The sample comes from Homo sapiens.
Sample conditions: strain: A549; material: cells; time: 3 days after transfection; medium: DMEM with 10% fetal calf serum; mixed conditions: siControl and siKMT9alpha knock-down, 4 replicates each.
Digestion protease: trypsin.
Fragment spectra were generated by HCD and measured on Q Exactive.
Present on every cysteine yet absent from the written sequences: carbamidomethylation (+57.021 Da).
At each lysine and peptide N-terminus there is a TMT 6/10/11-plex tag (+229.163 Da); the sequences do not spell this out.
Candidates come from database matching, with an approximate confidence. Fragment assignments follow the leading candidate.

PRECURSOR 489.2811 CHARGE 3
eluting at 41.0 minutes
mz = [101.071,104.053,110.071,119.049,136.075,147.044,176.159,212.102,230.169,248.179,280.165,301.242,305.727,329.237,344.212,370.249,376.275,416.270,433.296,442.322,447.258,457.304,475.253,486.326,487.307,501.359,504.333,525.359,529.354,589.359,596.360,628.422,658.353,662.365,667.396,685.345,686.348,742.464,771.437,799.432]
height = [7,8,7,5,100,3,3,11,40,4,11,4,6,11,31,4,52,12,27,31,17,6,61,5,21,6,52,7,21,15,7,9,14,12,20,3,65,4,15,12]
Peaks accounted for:
376.275: y1
504.333: y2
667.396: y3
344.212: b1
475.253: b2
686.348: b4
799.432: b5
486.326: y2-18
487.307: y2-17
447.258: a2
658.353: a4
771.437: a5
212.102: int PN
101.071: Q immonium
104.053: M immonium
136.075: Y immonium
230.169: tag ion
Interpretation: NMPNLYQK
Match confidence: 0.99
Monoisotopic mass: 1464.8165 Da | Share of listed intensity explained: 71% | Source protein: Stress-induced-phosphoprotein 1 (STIP1, P31948) | Organism: Homo sapiens | Precursor neutral mass: 1464.821 Da | Order not shown by the fragments: P3-N4